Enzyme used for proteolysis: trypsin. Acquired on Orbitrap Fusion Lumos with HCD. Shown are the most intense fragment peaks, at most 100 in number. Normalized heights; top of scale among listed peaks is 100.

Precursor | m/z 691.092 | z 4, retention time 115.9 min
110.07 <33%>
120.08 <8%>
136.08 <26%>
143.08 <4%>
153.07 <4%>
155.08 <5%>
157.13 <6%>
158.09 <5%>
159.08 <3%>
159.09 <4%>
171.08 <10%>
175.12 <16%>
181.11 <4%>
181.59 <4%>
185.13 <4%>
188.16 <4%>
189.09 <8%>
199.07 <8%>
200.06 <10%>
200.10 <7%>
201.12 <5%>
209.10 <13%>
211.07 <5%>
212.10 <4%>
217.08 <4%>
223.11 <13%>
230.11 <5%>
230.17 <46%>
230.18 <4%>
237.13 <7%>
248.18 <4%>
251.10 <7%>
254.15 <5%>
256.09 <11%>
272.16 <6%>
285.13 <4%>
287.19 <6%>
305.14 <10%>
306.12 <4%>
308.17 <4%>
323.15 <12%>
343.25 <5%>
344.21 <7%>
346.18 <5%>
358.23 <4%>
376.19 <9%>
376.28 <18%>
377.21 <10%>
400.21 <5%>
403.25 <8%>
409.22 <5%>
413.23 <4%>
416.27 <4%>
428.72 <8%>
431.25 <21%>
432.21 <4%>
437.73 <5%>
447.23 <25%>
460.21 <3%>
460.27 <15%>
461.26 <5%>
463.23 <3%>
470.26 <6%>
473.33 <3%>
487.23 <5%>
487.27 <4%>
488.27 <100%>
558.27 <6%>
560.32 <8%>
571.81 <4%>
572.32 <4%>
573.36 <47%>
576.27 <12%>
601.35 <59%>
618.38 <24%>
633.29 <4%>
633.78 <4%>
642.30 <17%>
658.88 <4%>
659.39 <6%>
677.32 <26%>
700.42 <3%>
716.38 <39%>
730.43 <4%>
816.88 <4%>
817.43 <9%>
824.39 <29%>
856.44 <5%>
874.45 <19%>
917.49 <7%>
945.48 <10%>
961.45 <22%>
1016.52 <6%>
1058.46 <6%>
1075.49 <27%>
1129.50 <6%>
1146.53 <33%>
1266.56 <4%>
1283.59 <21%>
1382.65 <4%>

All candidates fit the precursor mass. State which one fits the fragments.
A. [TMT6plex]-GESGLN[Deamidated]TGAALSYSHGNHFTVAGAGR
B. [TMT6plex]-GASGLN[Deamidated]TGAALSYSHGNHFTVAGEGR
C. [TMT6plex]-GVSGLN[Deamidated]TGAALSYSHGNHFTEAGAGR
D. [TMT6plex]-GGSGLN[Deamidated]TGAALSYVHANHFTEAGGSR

Answer: D

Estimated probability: 99%
What each peak is: b4 (488.27), b5 (601.35), a5 (573.36), whole tag (230.17), b6 (716.38), y11 (1146.53), immonium H (110.07), y8 (824.39), y10 (1075.49), y7 (677.32), immonium Y (136.08), y5 (447.23), y9 (961.45), b3 (431.25), y12 (1283.59), b8 (874.45), y12++ (642.30), y1 (175.12), a4 (460.27), int SY-CO (223.11), int HA (209.10), int HAN (323.15), y6 (576.27), b9 (945.48), y4 (376.19), b7 (817.43), int N[Deamidated]T-CO (189.09), int N[Deamidated]T-H2O (199.07), immonium F (120.08), a3 (403.25), int SY (251.10), int GAA (200.10), b2 (344.21), int VH (237.13), a9 (917.49), b4-H2O (470.26), y10-NH3 (1058.46), b10 (1016.52), b1 (287.19), y11-NH3 (1129.50), y6-H2O (558.27), int ALS (272.16), int AL-CO (157.13), int ALS-H2O (254.15), int SYVH (487.23), int TGA (230.11), int LS (201.12), y1-NH3 (158.09), b8-H2O (856.44), int HF (285.13), int N[Deamidated]T (217.08), y12-H2O++ (633.29), int HA-CO (181.11), y13 (1382.65), y12-NH3++ (633.78), y15++ (816.88), y12-NH3 (1266.56), b3-H2O (413.23), int AA (143.08), int VHA (308.17), int AL (185.13), int TGA-H2O (212.10), int TG (159.08), int HANH (460.21)